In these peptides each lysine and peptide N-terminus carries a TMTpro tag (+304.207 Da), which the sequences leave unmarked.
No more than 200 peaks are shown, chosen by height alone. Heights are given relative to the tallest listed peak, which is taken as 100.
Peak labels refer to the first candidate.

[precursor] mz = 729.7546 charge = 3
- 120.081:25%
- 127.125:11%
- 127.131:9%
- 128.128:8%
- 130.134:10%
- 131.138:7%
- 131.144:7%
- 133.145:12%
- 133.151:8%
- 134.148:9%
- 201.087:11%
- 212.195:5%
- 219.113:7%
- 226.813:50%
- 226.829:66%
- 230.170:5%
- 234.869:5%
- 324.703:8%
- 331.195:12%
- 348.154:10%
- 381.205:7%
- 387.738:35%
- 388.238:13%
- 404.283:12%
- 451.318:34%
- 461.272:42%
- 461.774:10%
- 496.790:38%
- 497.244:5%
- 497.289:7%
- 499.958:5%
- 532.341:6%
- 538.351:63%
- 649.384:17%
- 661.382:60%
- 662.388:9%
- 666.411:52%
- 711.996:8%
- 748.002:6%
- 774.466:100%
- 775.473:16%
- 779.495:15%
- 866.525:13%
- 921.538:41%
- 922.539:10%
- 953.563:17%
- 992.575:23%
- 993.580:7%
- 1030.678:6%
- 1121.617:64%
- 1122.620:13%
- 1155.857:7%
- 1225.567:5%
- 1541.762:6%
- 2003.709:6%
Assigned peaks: imm F at 120.081; tag reporter at 127.125; tag reporter at 127.131; tag reporter at 128.128; tag reporter at 130.134; tag reporter at 131.138; tag reporter at 131.144; tag reporter at 133.145; tag reporter at 133.151; tag reporter at 134.148; internal AE at 201.087; internal FA at 219.113; y3-H2O++ at 324.703; internal FAE at 348.154; b1 at 404.283; y1 at 451.318; b2 at 532.341; y2 at 538.351; y3-NH3 at 649.384; b3 at 661.382; b3 isotope at 662.388; y3 at 666.411; b4 at 774.466; b4 isotope at 775.473; y4 at 779.495; y5 at 866.525; b5 at 921.538; b5 isotope at 922.539; y6 at 953.563; b6 at 992.575; b6 isotope at 993.580; b7 at 1121.617; b7 isotope at 1122.620
Peptide: VQELFAEISSLQSK
Confidence in the match: 99%
PTMs: only the fixed ones | Molecular formula: C86[13C]14H165N19[15N]4O30 | Matched intensity: 67% | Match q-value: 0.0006 | Residues whose order the peaks leave open: none

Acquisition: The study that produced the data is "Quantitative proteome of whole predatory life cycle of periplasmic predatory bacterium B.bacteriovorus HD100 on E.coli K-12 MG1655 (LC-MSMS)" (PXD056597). The sample was taken from Bdellovibrio bacteriovorus HD100. The sample: strain: HD100 and K-12 MG1655; material: cell pellet; genotype: wild type; medium: Ca/HEPES buffer. The protease here was trypsin. Mass spectrometer: Orbitrap Fusion Lumos.